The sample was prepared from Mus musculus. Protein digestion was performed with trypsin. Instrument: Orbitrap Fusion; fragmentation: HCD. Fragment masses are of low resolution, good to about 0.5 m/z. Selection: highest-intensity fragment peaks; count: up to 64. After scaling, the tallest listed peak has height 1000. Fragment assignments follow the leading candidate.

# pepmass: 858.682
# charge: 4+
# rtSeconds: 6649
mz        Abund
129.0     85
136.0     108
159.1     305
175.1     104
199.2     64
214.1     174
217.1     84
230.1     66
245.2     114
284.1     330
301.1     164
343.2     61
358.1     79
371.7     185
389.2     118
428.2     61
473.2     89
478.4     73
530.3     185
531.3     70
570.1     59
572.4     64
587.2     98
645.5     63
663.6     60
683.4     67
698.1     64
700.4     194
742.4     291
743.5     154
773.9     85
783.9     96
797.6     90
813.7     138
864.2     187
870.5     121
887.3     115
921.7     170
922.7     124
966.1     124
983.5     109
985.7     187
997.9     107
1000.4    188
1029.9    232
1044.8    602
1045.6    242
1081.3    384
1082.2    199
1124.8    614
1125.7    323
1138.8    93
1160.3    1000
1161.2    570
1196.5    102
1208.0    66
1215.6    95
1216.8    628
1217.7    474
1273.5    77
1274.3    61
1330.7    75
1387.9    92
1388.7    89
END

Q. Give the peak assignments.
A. 159.1: Imm-W; 175.1: y_1; 284.1: b_2-NH3; 301.1: b_2; 371.7: y_7(2+); 428.2: y_8(2+); 473.2: y_4; 530.3: y_5; 531.3: y_5 iso1; 645.5: y_6; 742.4: y_7; 743.5: y_7 iso1; 773.9: y_21(3+); 813.7: y_14(2+); 864.2: y_15(2+); 870.5: b_7-NH3; 887.3: b_7; 921.7: y_16(2+); 983.5: b_8-NH3; 1000.4: b_8; 1029.9: y_18(2+); 1044.8: y_28(3+); 1081.3: y_19(2+); 1124.8: y_20(2+); 1160.3: y_21(2+); 1215.6: b_21-H2O(2+); 1216.8: y_22(2+); 1273.5: y_23(2+); 1387.9: y_25(2+)

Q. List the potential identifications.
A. {"WNPFIDNIIASCSEDTSVRIWEIPDGGLKR": "confident, 99%"}

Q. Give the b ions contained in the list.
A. b2, b7 and b8.

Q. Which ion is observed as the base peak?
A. m/z 1160.3 is assigned as y_21(2+), that is, the last 21 residues (ASCSEDTSVRIWEIPDGGLKR), charge 2+.

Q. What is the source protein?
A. Coronin-2B (Coro2b, Q8BH44), residues 95 to 124.

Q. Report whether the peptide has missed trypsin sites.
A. Missed sites: 2, after R19 and K29.